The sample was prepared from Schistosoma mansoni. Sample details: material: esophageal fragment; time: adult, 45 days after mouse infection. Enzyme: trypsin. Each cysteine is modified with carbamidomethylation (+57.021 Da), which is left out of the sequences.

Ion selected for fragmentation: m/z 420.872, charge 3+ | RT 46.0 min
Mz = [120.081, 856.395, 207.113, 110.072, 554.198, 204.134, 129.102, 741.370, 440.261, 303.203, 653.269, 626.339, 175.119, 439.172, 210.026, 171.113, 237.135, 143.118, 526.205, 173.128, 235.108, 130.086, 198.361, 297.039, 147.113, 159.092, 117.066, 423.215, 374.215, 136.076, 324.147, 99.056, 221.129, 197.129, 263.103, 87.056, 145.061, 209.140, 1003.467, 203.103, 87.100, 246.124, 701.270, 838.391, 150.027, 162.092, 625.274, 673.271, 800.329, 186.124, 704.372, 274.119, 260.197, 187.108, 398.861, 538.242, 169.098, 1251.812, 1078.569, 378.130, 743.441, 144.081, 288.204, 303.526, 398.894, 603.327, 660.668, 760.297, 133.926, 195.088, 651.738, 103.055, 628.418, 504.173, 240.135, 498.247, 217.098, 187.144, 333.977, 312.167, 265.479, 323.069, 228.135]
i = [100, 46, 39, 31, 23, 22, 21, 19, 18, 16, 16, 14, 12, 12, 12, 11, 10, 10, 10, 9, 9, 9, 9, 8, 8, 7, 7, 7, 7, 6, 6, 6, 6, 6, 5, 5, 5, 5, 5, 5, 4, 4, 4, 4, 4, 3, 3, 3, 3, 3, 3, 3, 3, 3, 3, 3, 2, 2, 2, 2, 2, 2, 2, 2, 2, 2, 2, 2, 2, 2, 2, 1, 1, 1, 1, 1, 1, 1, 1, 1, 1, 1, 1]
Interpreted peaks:
Imm-H	110.072
int(GS-CO)	117.066
Imm-F	120.081
y1-H2O+	129.102
y1-NH3+	130.086
a2+	143.118
int(GS)	145.061
y1+	147.113
Imm-W	159.092
b2+	171.113
y2-H2O+	186.124
y2-NH3+	187.108
y2+	204.134
int(SF-CO)	207.113
int(HV-CO)	209.140
int(SF-H2O)	217.098
int(SF)	235.108
int(HV)	237.135
b3-H2O+	240.135
int(FD)	263.103
y3+	303.203
int(WH)	324.147
int(FDD)	378.130
int(WHV)	423.215
int(DWH)	439.172
y4+	440.261
int(DWHV)	538.242
int(DDWH)	554.198
y5+	626.339
y6+	741.370
y7-H2O+	838.391
y7+	856.395
y8+	1003.467
Suggested sequence: LGSFDDWHVGK (high, 99%)
Mods: none; Explained intensity: 71%; Bonds covered: 9 of 10; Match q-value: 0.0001; Neutral mass: 1259.594 Da